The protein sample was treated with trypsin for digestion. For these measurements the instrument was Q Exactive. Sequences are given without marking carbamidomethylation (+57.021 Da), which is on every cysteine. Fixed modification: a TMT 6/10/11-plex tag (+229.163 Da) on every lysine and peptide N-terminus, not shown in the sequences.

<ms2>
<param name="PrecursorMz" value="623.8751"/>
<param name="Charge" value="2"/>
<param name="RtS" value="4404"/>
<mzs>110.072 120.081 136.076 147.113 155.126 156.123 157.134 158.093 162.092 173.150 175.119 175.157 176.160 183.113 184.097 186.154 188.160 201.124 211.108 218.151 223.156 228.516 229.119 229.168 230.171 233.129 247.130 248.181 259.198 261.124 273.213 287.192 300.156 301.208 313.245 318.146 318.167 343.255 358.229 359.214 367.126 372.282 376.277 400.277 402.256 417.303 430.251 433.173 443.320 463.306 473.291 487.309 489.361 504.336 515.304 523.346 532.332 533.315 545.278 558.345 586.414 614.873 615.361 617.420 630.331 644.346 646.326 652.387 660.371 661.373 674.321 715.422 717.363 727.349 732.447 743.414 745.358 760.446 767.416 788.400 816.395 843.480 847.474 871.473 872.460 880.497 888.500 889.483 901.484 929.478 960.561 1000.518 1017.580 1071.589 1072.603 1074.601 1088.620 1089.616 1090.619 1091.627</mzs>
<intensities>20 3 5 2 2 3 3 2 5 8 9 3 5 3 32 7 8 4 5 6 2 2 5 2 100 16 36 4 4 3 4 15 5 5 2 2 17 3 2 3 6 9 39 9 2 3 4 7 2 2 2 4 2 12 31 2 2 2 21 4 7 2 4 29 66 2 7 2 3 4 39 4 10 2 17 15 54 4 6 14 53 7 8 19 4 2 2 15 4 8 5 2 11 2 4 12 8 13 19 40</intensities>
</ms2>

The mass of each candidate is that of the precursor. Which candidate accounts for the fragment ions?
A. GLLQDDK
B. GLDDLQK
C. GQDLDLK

Answer: B

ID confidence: 99%
Labelled peaks:
230.171,cleaved tag
630.331,b4
376.277,y1
515.304,b3
617.420,y3
871.473,b6
732.447,y4
743.414,b5
287.192,b1
504.336,y2
372.282,a2
400.277,b2
847.474,y5
843.480,a6
960.561,y6
259.198,a1
487.309,a3
715.422,y4-NH3
615.361,p-NH3^2+
614.873,p-H2O^2+